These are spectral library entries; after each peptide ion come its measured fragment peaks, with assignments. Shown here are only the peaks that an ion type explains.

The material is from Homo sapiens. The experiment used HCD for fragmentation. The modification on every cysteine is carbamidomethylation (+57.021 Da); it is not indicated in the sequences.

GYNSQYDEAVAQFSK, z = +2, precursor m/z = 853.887
#1 1157.544 [100%] = y(10)
#2 580.307 [97%] = y(5)
#3 193.097 [79%] = a(2)
#4 381.214 [68%] = y(3)
#5 994.490 [65%] = y(9)
#6 136.076 [48%] = immonium Y
#7 679.378 [44%] = y(6)
#8 221.092 [42%] = b(2)
#9 879.453 [41%] = y(8)
#10 1372.639 [36%] = y(12)
#11 234.145 [35%] = y(2)
#12 509.273 [34%] = y(4)
#13 129.103 [21%] = y(1)-H2O
#14 1285.604 [19%] = y(11)
#15 422.166 [16%] = b(4)
#16 147.113 [15%] = y(1)
#17 120.081 [14%] = immonium F
#18 335.132 [14%] = b(3)
#19 202.082 [14%] = int. NS
#20 533.206 [12%] = b(5)-NH3
#21 750.407 [12%] = y(7)
#22 330.139 [11%] = int. NSQ
#23 404.152 [11%] = b(4)-H2O
#24 216.098 [11%] = int. SQ
#25 130.087 [11%] = y(1)-NH3
Confidence: 99%

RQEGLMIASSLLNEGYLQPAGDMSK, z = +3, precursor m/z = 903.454
#1 705.323 [100%] = y(7)
#2 1166.551 [39%] = y(11)
#3 715.353 [25%] = b(6)
#4 1186.617 [23%] = b(11)
#5 816.361 [23%] = y(8)-NH3
#6 946.463 [22%] = y(9)
#7 450.242 [21%] = b(8)^2
#8 899.473 [20%] = b(8)
#9 1055.517 [17%] = b(10)-H2O
#10 828.442 [17%] = b(7)
#11 339.201 [14%] = int. LQP
#12 1295.582 [10%] = y(12)
#13 584.813 [9%] = b(11)-H2O^2
#14 1300.705 [9%] = b(12) M+1
#15 341.143 [8%] = int. PAGD
#16 986.512 [8%] = b(9)
#17 234.145 [8%] = y(2)
#18 815.378 [8%] = y(8)-H2O
#19 537.235 [8%] = y(5)
#20 1299.697 [7%] = b(12)
#21 365.183 [7%] = y(3)
#22 1109.536 [7%] = y(10)
#23 228.134 [7%] = int. LN
#24 1409.654 [7%] = y(13)
#25 833.382 [7%] = y(8)
#26 244.092 [6%] = int. NE
#27 528.276 [5%] = b(10)-H2O^2
#28 584.306 [5%] = b(5)
#29 301.112 [5%] = int. NEG
#30 414.200 [4%] = int. LNEG
#31 226.082 [4%] = int. NE-H2O
Confidence: 99%

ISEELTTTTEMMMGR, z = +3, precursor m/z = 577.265
#1 625.261 [100%] = y(5)
#2 494.221 [77%] = y(4)
#3 363.180 [57%] = y(3)
#4 754.305 [56%] = y(6)
#5 855.352 [42%] = y(7)
#6 201.123 [33%] = b(2)
#7 232.141 [28%] = y(2)
#8 175.119 [28%] = y(1)
#9 459.210 [24%] = b(4)
#10 173.129 [22%] = a(2)
#11 330.165 [21%] = b(3)
#12 956.401 [17%] = y(8)
#13 655.326 [7%] = b(6)-H2O
#14 312.154 [6%] = b(3)-H2O
#15 215.114 [5%] = y(2)-NH3
#16 183.113 [4%] = b(2)-H2O
#17 372.174 [4%] = int. EEL
Confidence: 99%

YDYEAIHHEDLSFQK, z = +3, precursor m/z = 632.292
#1 136.076 [100%] = immonium Y
#2 808.889 [31%] = y(13)^2
#3 251.102 [30%] = a(2)
#4 866.406 [29%] = y(14)^2
#5 279.098 [27%] = b(2)
#6 1003.485 [20%] = y(8)
#7 570.774 [15%] = y(9)^2
#8 727.354 [14%] = y(12)^2
#9 662.835 [13%] = y(11)^2
#10 1140.538 [11%] = y(9)
#11 293.113 [9%] = int. YE
#12 258.146 [9%] = y(2)-NH3
#13 622.352 [8%] = y(5)
#14 147.113 [8%] = y(1)
#15 364.150 [8%] = int. YEA
#16 265.118 [7%] = int. YE-CO
#17 509.273 [6%] = y(4)
#18 718.350 [6%] = y(12)-H2O^2
#19 627.316 [6%] = y(10)^2
#20 502.244 [6%] = y(8)^2
#21 479.180 [6%] = int. DYEA
#22 257.161 [3%] = y(2)-H2O
#23 422.240 [3%] = y(3)
#24 408.140 [3%] = int. DYE
#25 275.171 [3%] = y(2)
#26 519.195 [2%] = int. HHED
#27 857.385 [2%] = y(14)-H2O^2
#28 849.406 [2%] = y(7)-NH3
#29 442.160 [2%] = b(3)
#30 626.288 [2%] = precursor-H2O^3
#31 737.382 [2%] = y(6)
#32 322.187 [2%] = int. AIH
#33 251.150 [2%] = int. IH
Confidence: 99%

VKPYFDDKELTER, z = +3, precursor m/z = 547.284
#1 706.837 [100%] = y(11)^2
#2 233.128 [42%] = int. PY-CO
#3 1152.553 [28%] = y(9)
#4 261.123 [28%] = int. PY
#5 576.781 [27%] = y(9)^2
#6 658.314 [22%] = y(10)^2
#7 136.076 [20%] = immonium Y
#8 647.332 [19%] = y(5)
#9 1005.482 [18%] = y(8)
#10 518.294 [18%] = y(4)
#11 175.119 [17%] = y(1)
#12 775.436 [16%] = y(6)
#13 228.171 [14%] = b(2)
#14 890.452 [12%] = y(7)
#15 405.209 [11%] = y(3)
#16 120.081 [10%] = immonium F
#17 523.221 [10%] = int. PYFD
#18 304.160 [9%] = y(2)
#19 471.561 [8%] = y(11)^3
#20 697.831 [7%] = y(11)-H2O^2
#21 445.730 [7%] = y(7)^2
#22 514.261 [7%] = y(12)^3
#23 1316.619 [7%] = y(10) M+1
#24 1315.605 [7%] = y(10)
#25 638.244 [4%] = int. PYFDD
#26 408.191 [3%] = int. PYF
#27 286.151 [2%] = y(2)-H2O
#28 388.216 [2%] = y(6)^2
#29 243.133 [2%] = int. EL
#30 211.144 [2%] = b(2)-NH3
Confidence: 99%

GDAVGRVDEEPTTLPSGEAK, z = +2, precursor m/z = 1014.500
#1 588.300 [100%] = y(6)
#2 1440.698 [52%] = b(14)
#3 928.476 [39%] = y(18)^2
#4 1028.465 [25%] = b(10)
#5 218.150 [25%] = y(2)
#6 1412.713 [18%] = a(14)
#7 147.113 [17%] = y(1)
#8 770.384 [16%] = b(8)
#9 1000.534 [14%] = y(10)
#10 371.155 [14%] = int. PSGE
#11 129.102 [13%] = y(1)-H2O
#12 1005.498 [12%] = precursor-H2O^2
#13 701.384 [11%] = y(7)
#14 442.196 [11%] = int. PSGEA
#15 404.216 [11%] = y(4)
#16 899.417 [8%] = b(9)
#17 1327.624 [8%] = b(13)
#18 1258.620 [7%] = y(12)
#19 570.292 [7%] = y(6)-H2O
#20 1811.837 [7%] = b(18) M+1
#21 130.087 [7%] = y(1)-NH3
#22 655.313 [7%] = b(13)-H2O^2
#23 1129.573 [6%] = y(11)
#24 1226.559 [6%] = b(12)
#25 343.164 [6%] = b(4)
#26 1810.842 [5%] = b(18)
#27 244.094 [5%] = b(3)
#28 491.248 [5%] = y(5)
#29 802.437 [5%] = y(8)
#30 1309.591 [3%] = b(13)-H2O
#31 329.183 [3%] = y(3)-H2O
#32 664.305 [2%] = b(13)^2
#33 187.073 [2%] = int. DA
#34 1423.685 [2%] = b(14)-NH3
#35 347.194 [2%] = y(3)
#36 185.093 [2%] = int. PS
#37 1422.673 [2%] = b(14)-H2O
#38 1624.790 [2%] = b(16)
#39 200.140 [2%] = y(2)-H2O
#40 242.115 [2%] = int. PSG
#41 892.955 [2%] = y(17)^2
#42 325.151 [2%] = b(4)-H2O
Confidence: 99%